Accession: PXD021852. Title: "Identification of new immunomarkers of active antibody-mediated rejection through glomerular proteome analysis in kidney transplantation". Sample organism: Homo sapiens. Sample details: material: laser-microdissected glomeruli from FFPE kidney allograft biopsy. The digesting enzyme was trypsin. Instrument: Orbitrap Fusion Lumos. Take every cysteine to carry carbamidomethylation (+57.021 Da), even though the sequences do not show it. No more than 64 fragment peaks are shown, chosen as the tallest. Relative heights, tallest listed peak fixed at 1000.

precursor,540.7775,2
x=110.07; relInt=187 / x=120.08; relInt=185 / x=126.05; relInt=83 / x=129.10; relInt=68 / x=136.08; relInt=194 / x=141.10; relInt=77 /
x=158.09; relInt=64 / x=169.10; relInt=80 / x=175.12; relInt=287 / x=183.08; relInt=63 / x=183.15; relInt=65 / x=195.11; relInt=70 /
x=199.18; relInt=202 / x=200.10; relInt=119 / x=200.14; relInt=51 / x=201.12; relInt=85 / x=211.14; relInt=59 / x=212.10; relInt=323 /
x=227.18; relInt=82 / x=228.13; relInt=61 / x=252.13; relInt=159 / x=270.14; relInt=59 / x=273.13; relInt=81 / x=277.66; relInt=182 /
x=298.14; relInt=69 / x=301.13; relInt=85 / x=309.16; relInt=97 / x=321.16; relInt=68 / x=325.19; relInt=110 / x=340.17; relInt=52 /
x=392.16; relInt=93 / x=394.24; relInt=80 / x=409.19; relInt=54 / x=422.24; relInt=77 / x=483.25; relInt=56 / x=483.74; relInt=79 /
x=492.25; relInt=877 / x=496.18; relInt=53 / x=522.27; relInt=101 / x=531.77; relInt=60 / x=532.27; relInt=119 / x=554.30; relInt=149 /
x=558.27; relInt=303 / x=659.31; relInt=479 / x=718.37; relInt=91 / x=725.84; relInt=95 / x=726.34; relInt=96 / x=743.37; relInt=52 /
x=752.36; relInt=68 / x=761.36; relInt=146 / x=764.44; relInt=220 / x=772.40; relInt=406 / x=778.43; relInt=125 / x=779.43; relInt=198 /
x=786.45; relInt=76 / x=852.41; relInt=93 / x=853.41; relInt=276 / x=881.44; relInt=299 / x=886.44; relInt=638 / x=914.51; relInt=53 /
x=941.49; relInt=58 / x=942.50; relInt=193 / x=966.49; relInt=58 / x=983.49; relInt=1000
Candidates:
1. PPNLTGYYR (confidence 0.99)
Mods: none
Formula: C50H73N13O14
Explained intensity: 55%
Cleavages seen: 7 of 8
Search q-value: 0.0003
Protein match: Retinol-binding protein 5 (RBP5, P82980)
Position in protein: 2-10
Species: Homo sapiens
Observed mass: 1079.540 Da
Residues whose order the peaks leave open: G6-Y7
Ion assignments: immonium Y 136.08 | y1-NH3 158.09 | y1 175.12 | b2 195.11 | internal NL-CO 200.14 | internal PN 212.10 | internal NL 228.13 | b3 309.16 | y2-NH3 321.16 | internal PNL 325.19 | a4 394.24 | b4 422.24 | y8-H2O^2 483.25 | y8-NH3^2 483.74 | y8^2 492.25 | parent-H2O^2 531.77 | parent-NH3^2 532.27 | y4 558.27 | y5 659.31 | b7-NH3 726.34 | b7 743.37 | y6 772.40 | y7 886.44 | y8 983.49